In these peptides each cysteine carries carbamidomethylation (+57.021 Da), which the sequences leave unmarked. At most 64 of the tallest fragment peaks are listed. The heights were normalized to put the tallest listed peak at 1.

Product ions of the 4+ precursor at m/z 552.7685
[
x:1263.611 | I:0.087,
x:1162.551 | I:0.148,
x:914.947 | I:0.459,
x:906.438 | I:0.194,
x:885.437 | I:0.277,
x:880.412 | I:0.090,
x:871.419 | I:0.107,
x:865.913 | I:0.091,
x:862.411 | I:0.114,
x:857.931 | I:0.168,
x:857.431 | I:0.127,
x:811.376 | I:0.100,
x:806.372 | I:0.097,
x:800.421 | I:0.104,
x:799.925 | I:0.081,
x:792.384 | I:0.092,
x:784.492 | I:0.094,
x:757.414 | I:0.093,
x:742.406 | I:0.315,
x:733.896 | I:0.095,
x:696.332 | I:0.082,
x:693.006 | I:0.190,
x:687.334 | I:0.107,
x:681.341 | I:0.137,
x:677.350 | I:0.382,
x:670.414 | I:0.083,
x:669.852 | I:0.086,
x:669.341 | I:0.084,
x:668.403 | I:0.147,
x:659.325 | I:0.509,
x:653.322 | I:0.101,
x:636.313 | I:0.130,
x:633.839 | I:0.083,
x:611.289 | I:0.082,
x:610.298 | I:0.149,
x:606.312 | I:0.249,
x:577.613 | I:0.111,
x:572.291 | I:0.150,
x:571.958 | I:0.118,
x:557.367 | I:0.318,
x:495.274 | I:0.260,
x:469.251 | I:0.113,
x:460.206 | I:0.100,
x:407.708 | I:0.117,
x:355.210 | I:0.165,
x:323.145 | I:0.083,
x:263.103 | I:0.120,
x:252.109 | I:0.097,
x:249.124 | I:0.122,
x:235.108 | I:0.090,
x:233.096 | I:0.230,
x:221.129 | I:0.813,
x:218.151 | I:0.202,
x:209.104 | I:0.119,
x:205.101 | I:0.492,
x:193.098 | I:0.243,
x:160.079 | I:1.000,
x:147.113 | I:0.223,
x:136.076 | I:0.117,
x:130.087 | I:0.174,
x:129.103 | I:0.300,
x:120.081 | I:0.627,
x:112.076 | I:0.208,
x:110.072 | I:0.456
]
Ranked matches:
1. MTFDDDIRVPFGHAHNHAK	firm
Theoretical neutral mass: 2207.0331 Da
Intensity explained: 65%
Bonds covered: 13 of 18
Order taken from the database: I7-G12
Assigned peaks:
m/z 110.072: immonium H
m/z 120.081: immonium F
m/z 129.103: y1-H2O
m/z 130.087: y1-NH3
m/z 147.113: y1
m/z 205.101: a2
m/z 209.104: int. HA
m/z 218.151: y2
m/z 221.129: int. TF-CO
m/z 233.096: b2
m/z 235.108: int. FD-CO
m/z 249.124: int. TF
m/z 252.109: int. HN
m/z 263.103: int. FD
m/z 323.145: int. AHN
m/z 355.210: y3
m/z 407.708: y7++
m/z 460.206: int. HAHN
m/z 469.251: y4
m/z 495.274: y13+++
m/z 571.958: y15+++
m/z 572.291: y15+++ isotope
m/z 606.312: y5
m/z 610.298: y16+++
m/z 659.325: y17+++
m/z 677.350: y6
m/z 693.006: y18+++
m/z 733.896: y13-NH3++
m/z 742.406: y13++
m/z 799.925: y14++
m/z 800.421: y14++ isotope
m/z 857.431: y15++
m/z 857.931: y15++ isotope
m/z 906.438: y16-NH3++
m/z 914.947: y16++

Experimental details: Sample from Homo sapiens. Precursors were fragmented using HCD.